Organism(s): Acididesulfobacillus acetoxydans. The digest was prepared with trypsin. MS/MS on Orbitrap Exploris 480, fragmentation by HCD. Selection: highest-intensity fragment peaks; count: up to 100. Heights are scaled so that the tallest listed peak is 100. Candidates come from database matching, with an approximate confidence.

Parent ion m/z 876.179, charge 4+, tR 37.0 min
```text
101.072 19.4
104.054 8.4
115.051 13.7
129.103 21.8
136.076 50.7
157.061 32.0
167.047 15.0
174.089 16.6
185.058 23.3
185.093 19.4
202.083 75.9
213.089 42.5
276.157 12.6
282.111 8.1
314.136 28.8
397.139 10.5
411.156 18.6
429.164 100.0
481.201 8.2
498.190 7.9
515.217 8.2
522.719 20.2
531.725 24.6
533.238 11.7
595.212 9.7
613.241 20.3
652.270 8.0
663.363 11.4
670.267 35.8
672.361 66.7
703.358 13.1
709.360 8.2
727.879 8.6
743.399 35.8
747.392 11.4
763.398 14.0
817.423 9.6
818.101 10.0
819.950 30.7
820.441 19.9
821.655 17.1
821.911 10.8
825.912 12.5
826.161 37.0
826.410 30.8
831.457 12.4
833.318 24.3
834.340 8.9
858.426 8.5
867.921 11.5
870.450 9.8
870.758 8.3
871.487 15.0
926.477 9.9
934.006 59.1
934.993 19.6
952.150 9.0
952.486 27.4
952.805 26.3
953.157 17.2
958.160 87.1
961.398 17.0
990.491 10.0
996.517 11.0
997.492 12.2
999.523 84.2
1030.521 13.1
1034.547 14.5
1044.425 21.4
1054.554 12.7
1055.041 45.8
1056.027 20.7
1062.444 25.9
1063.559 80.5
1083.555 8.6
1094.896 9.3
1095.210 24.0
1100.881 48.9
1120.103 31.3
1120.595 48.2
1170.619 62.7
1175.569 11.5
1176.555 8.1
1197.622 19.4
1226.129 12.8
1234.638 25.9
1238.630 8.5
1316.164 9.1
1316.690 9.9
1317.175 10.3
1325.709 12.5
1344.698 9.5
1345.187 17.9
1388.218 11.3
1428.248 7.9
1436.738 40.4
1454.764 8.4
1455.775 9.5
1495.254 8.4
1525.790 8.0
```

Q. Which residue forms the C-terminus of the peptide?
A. K, lysine.

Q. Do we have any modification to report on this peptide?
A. No modifications to list.

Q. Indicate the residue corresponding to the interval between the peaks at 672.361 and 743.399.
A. A residue mass of 71.037, that of alanine (A), matches the observed gap of 71.038.

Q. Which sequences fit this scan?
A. {"SNPDTDPSGYQTLQMLDLAEKYYKAPGLEEK": "99%"}

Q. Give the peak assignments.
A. 101.072 -> imm(Q), 104.054 -> imm(M), 129.103 -> y1-H2O, 136.076 -> imm(Y), 174.089 -> a2, 185.058 -> b2-NH3, 185.093 -> internal PS, 202.083 -> b2, 213.089 -> internal PD, 276.157 -> y2, 282.111 -> b3-NH3, 314.136 -> internal PDT, 397.139 -> b4-NH3, 429.164 -> internal PDTD, 498.190 -> b5-NH3, 515.217 -> b5, 533.238 -> internal PSGYQ, 663.363 -> y11++, 672.361 -> y6, 709.360 -> y18+++, 727.879 -> y12++, 743.399 -> y7, 763.398 -> y13++, 819.950 -> y14++, 825.912 -> y29++++, 826.161 -> y29++++ iso1, 826.410 -> y29++++ iso2, 871.487 -> y8, 934.006 -> y16++, 958.160 -> y25+++, 996.517 -> y26+++, 999.523 -> y17++, 1034.547 -> y9, 1054.554 -> y18-H2O++, 1055.041 -> y18-NH3++, 1063.559 -> y18++, 1100.881 -> y29+++, 1120.103 -> y19++, 1120.595 -> y19++ iso1, 1170.619 -> y20++, 1197.622 -> y10, 1226.129 -> y21-NH3++, 1234.638 -> y21++, 1316.164 -> y22++, 1325.709 -> y11, 1344.698 -> y23++, 1388.218 -> y24++, 1428.248 -> y25-NH3++, 1436.738 -> y25++, 1454.764 -> y12, 1455.775 -> y12 iso1, 1525.790 -> y13